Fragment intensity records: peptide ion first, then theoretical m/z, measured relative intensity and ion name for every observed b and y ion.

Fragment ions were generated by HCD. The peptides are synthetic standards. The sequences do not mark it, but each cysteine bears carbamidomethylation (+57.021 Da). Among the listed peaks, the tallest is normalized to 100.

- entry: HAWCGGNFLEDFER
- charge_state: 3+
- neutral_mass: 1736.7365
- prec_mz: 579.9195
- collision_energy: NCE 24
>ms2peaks
[175.119, 4] [y1]
[209.103, 3] [b2]
[304.162, 4] [y2]
[306.621, 1] [b5^2]
[335.132, 3] [b6^2]
[392.153, 7] [b7^2]
[395.183, 3] [b3]
[404.695, 8] [y6^2]
[451.230, 11] [y3]
[465.687, 48] [b8^2]
[478.230, 4] [y7^2]
[522.229, 3] [b9^2]
[555.213, 8] [b4]
[566.257, 34] [y4]
[612.235, 6] [b5]
[669.256, 9] [b6]
[695.299, 100] [y5]
[783.299, 43] [b7]
[808.384, 47] [y6]
[930.368, 43] [b8]
[955.452, 9] [y7]
[1043.452, 4] [b9]
[1069.495, 2] [y8]

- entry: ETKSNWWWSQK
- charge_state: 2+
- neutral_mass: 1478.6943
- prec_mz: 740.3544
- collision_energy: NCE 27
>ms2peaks
[147.113, 30] [y1]
[275.171, 15] [y2]
[359.193, 8] [b3]
[362.203, 85] [y3]
[446.225, 7] [b4]
[548.283, 76] [y4]
[560.267, 7] [b5]
[625.309, 100] [y9^2]
[675.833, 88] [y10^2]
[734.362, 80] [y5]
[746.347, 19] [b6]
[920.441, 54] [y6]
[932.426, 7] [b7]
[1034.484, 40] [y7]
[1118.505, 7] [b8]
[1121.516, 99] [y8]
[1249.611, 9] [y9]
[1333.596, 8] [b10]

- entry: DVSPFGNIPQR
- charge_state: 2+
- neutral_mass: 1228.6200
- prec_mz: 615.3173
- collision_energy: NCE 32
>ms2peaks
[175.119, 11] [y1]
[215.103, 47] [b2]
[302.135, 13] [b3]
[303.178, 3] [y2]
[400.230, 89] [y3]
[464.754, 100] [y8^2]
[508.270, 30] [y9^2]
[513.314, 14] [y4]
[627.357, 16] [y5]
[684.379, 81] [y6]
[830.404, 2] [b8]
[831.447, 58] [y7]
[928.500, 81] [y8]
[1015.532, 30] [y9]

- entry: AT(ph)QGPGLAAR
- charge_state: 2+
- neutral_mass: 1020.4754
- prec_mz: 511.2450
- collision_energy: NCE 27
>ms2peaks
[175.119, 7] [y1]
[246.156, 8] [y2]
[253.058, 5] [b2]
[292.679, 11] [y6^2]
[317.193, 23] [y3]
[321.190, 4] [y7^2]
[385.219, 7] [y8^2]
[430.277, 5] [y4]
[438.138, 3] [b4]
[487.299, 6] [y5]
[584.352, 57] [y6]
[641.373, 100] [y7]
[769.432, 16] [y8]

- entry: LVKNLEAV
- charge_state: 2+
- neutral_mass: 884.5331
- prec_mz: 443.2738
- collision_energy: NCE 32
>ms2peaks
[118.086, 100] [y1]
[189.123, 81] [y2]
[213.160, 28] [b2]
[341.255, 3] [b3]
[349.216, 8] [b6^2]
[455.298, 25] [b4]
[568.382, 15] [b5]
[673.388, 80] [y6]
[697.424, 33] [b6]
[768.461, 14] [b7]
[772.456, 18] [y7]

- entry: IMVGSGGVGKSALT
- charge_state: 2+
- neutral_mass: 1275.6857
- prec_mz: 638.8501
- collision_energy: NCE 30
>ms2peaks
[120.066, 32] [y1]
[233.150, 14] [y2]
[245.132, 100] [b2]
[344.200, 18] [b3]
[401.222, 6] [b4]
[487.260, 4] [b11^2]
[516.788, 6] [y12^2]
[519.314, 5] [y5]
[545.275, 3] [b6]
[576.335, 25] [y6]
[579.321, 5] [b13^2]
[602.297, 6] [b7]
[675.404, 7] [y7]
[701.365, 11] [b8]
[732.425, 5] [y8]
[789.446, 30] [y9]
[876.479, 14] [y10]
[933.500, 55] [y11]
[1032.568, 40] [y12]
[1044.551, 22] [b12]
[1163.609, 4] [y13]

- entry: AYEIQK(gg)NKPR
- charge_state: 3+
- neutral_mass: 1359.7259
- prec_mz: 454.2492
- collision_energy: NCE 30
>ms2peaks
[175.119, 4] [y1]
[235.108, 22] [b2]
[272.172, 26] [y2]
[364.150, 6] [b3]
[378.727, 6] [y5^2]
[400.267, 6] [y3]
[442.757, 20] [y6^2]
[499.299, 54] [y7^2]
[514.310, 14] [y4]
[563.820, 100] [y8^2]
[645.352, 33] [y9^2]
[756.448, 20] [y5]
[884.506, 17] [y6]
[997.590, 2] [y7]

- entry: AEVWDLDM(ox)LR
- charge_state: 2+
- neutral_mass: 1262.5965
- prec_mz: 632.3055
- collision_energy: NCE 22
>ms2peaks
[175.119, 8] [y1]
[201.087, 79] [b2]
[288.203, 5] [y2]
[300.155, 63] [b3]
[435.238, 7] [y3]
[482.731, 23] [y7^2]
[486.235, 20] [b4]
[532.266, 87] [y8^2]
[550.265, 31] [y4]
[596.787, 4] [y9^2]
[601.262, 11] [b5]
[663.349, 27] [y5]
[714.346, 9] [b6]
[778.376, 76] [y6]
[829.373, 3] [b7]
[964.456, 100] [y7]
[1063.524, 25] [y8]
[1089.492, 3] [b9]

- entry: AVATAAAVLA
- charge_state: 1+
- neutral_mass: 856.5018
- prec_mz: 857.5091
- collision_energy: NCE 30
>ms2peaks
[171.113, 12] [b2]
[242.150, 22] [b3]
[343.198, 13] [b4]
[414.235, 31] [b5]
[485.272, 85] [b6]
[556.309, 100] [b7]
[655.377, 26] [b8]

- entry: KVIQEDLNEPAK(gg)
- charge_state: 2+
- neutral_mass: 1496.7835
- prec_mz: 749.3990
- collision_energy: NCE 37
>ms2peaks
[228.171, 6] [b2]
[261.156, 88] [y1]
[332.193, 40] [y2]
[341.255, 12] [b3]
[429.246, 100] [y3]
[469.313, 3] [b4]
[558.288, 5] [y4]
[598.356, 6] [b5]
[672.331, 3] [y5]
[713.383, 19] [b6]
[826.467, 10] [b7]
[900.442, 3] [y7]
[940.510, 13] [b8]
[1069.552, 20] [b9]
[1237.642, 4] [b11]

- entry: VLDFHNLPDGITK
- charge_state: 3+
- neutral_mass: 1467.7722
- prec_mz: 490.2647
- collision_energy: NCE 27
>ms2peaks
[147.113, 14] [y1]
[213.160, 15] [b2]
[248.160, 12] [y2]
[315.676, 3] [y6^2]
[418.266, 10] [y4]
[497.769, 26] [y9^2]
[571.304, 22] [y10^2]
[628.817, 100] [y11^2]
[630.346, 25] [y6]
[685.359, 68] [y12^2]
[743.430, 9] [y7]
[857.473, 16] [y8]

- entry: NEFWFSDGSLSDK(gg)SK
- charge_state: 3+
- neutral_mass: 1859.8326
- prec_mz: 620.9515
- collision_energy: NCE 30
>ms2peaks
[147.113, 6] [y1]
[234.145, 9] [y2]
[244.093, 46] [b2]
[339.674, 4] [y5^2]
[391.161, 36] [b3]
[396.217, 6] [y6^2]
[468.243, 2] [y8^2]
[476.283, 17] [y3]
[525.757, 3] [y9^2]
[569.273, 6] [y10^2]
[577.241, 9] [b4]
[591.310, 24] [y4]
[642.807, 16] [y11^2]
[678.342, 100] [y5]
[724.309, 9] [b5]
[735.847, 10] [y12^2]
[791.426, 31] [y6]
[809.381, 7] [y13^2]
[811.341, 2] [b6]
[878.458, 12] [y7]
[935.479, 22] [y8]
[1050.506, 16] [y9]
[1070.421, 2] [b9]
[1137.538, 27] [y10]
[1284.607, 20] [y11]